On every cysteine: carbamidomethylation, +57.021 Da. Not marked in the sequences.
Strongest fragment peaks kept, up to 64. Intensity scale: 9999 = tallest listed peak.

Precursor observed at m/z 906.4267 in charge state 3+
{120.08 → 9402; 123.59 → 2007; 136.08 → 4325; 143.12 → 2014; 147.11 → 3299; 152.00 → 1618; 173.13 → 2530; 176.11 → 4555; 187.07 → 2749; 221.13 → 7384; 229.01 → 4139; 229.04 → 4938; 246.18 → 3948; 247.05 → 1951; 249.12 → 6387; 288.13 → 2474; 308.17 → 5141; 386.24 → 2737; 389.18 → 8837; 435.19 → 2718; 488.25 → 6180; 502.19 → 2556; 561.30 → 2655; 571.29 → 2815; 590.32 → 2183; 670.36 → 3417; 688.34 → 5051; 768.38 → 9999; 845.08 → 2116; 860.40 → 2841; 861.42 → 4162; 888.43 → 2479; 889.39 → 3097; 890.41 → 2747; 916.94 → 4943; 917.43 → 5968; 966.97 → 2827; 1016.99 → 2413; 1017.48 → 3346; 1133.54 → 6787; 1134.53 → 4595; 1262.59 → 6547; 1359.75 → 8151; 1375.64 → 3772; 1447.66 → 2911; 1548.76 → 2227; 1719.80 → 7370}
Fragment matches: 147.11 (y1 +K), 246.18 (y2 +V), 561.30 (y4 +WE), 861.42 (y6 +HY), 1133.54 (y9 +SGQ), 1262.59 (y10 +E), 1375.64 (y11 +I), 688.34 (y11(2+)), 1719.80 (y15), 860.40 (y15(2+)), 916.94 (y16(2+) +L), 1016.99 (y18(2+) +TV), 249.12 (b2 +FT), 435.19 (b4 +GE), 288.13 (b3-H2O), 221.13 (a2), 187.07 (internal GE), 120.08 (imm. F), 136.08 (imm. Y), 1017.48 (y18(2+)+i)
Best candidate: FTGESYTVLGDTAIESGQHYWEVK (confidence 0.99)
PTMs: none
Cleavages seen: 12 of 23
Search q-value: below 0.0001
Protein match: FSD1-like protein (FSD1L, Q9BXM9)
Position in protein: 367-390
Protein's organism: Homo sapiens
Neutral mass: 2716.258 Da
Residues whose order the peaks leave open: F1-T2, G3-E4, S5-Y6, T7-V8, G10-A13, S16-Q18, H19-Y20, W21-E22

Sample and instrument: Sample: Homo sapiens. Experimental condition: material: frontal cortex; clinical group: Alzheimer's disease. The digesting enzyme was trypsin. Fragmentation by HCD; spectra measured on Orbitrap Eclipse.